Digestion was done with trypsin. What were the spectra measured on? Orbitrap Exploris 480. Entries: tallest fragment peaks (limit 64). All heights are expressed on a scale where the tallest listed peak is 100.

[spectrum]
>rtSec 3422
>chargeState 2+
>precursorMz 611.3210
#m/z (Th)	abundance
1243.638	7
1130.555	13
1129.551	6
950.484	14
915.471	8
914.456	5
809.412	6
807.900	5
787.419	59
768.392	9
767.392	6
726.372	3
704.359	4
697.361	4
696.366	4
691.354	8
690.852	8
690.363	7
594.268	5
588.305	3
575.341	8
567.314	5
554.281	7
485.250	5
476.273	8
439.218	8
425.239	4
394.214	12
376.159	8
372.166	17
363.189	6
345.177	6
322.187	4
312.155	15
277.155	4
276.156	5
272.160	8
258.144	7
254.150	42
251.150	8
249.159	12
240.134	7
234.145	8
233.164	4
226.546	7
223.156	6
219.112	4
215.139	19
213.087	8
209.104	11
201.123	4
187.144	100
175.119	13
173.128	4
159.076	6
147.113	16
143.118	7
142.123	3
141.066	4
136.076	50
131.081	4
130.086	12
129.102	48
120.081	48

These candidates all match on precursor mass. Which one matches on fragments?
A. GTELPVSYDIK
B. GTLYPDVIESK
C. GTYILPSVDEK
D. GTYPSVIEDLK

Candidate B, GTLYPDVIESK.

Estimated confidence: high
Fragment annotation: 129.10: y1-H2O | 130.09: y1-NH3 | 131.08: a2 | 136.08: Y immonium | 141.07: b2-H2O | 147.11: y1 | 159.08: b2 | 234.15: y2 | 254.15: b3-H2O | 272.16: b3 | 312.16: int(PDV) | 345.18: y3-H2O | 363.19: y3 | 394.21: y7 2+ | 425.24: int(PDVI) | 476.27: y4 | 554.28: int(PDVIE) | 575.34: y5 | 690.36: y6 | 787.42: y7 | 950.48: y8